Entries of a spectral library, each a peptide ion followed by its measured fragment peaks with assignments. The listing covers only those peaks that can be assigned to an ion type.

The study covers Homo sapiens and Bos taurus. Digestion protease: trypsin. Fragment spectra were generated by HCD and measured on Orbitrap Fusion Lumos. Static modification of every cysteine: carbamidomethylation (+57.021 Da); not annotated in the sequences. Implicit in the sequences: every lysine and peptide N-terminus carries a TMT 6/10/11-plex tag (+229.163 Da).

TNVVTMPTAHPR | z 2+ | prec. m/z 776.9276
ion at 110.07, 27 immonium H; ion at 175.12, 15 y1; ion at 230.17, 100 tag ion; ion at 235.12, 19 internal HP; ion at 255.15, 44 y2-17;
ion at 272.17, 48 y2; ion at 303.22, 11 a1; ion at 331.22, 26 b1; ion at 392.20, 24 y3-17; ion at 407.20, 17 internal PTAH;
ion at 409.23, 11 y3; ion at 417.27, 26 a2; ion at 445.26, 74 b2; ion at 516.33, 56 a3; ion at 544.33, 55 b3;
ion at 615.40, 12 a4; ion at 643.40, 40 b4; ion at 661.34, 21 y6-17; ion at 678.37, 45 y6; ion at 726.43, 28 b5-18;
ion at 744.45, 75 b5; ion at 809.41, 13 y7; ion at 847.49, 14 a6; ion at 875.49, 62 b6; ion at 910.46, 23 y8;
ion at 911.46, 26 y8 13C; ion at 1009.52, 44 y9; ion at 1144.62, 26 b9; ion at 1222.63, 14 y11; ion at 1223.64, 19 y11 13C;
ion at 1281.68, 13 b10
Chance of being right: 99%

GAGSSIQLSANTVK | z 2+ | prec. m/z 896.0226
ion at 230.17, 100 tag ion; ion at 272.16, 24 internal LSA; ion at 358.23, 17 b2; ion at 376.28, 71 y1; ion at 475.34, 19 y2;
ion at 589.31, 39 b5; ion at 674.40, 21 a6; ion at 690.43, 20 y4; ion at 702.40, 24 b6; ion at 830.46, 43 b7;
ion at 848.51, 33 y6; ion at 943.54, 28 b8; ion at 961.58, 18 y7; ion at 1012.56, 20 b9-18; ion at 1030.57, 25 b9
Chance of being right: 99%

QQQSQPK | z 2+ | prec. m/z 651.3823
ion at 216.10, 6 internal QS; ion at 230.17, 100 tag ion; ion at 330.23, 27 a1; ion at 358.23, 40 b1; ion at 376.28, 16 y1;
ion at 473.33, 97 y2; ion at 486.29, 35 b2; ion at 584.36, 8 y3-17; ion at 586.35, 6 a3; ion at 614.35, 21 b3;
ion at 642.87, 10 precursor-17^2; ion at 673.38, 15 a4; ion at 688.42, 9 y4; ion at 701.38, 19 b4; ion at 799.45, 7 y5-17;
ion at 801.44, 14 a5; ion at 829.44, 24 b5
Chance of being right: 99%

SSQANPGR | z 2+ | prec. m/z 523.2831
ion at 158.09, 15 y1-17; ion at 175.12, 69 y1; ion at 230.17, 100 tag ion; ion at 312.17, 65 y3-17; ion at 317.20, 25 b1;
ion at 329.19, 35 y3; ion at 404.23, 24 b2; ion at 426.21, 25 y4-17; ion at 504.30, 15 a3; ion at 514.28, 16 y5;
ion at 532.29, 70 b3; ion at 575.34, 12 a4; ion at 603.33, 45 b4; ion at 689.38, 29 a5; ion at 700.35, 10 b5-17;
ion at 717.37, 100 b5; ion at 729.36, 25 y7; ion at 871.45, 13 b7
Chance of being right: 99%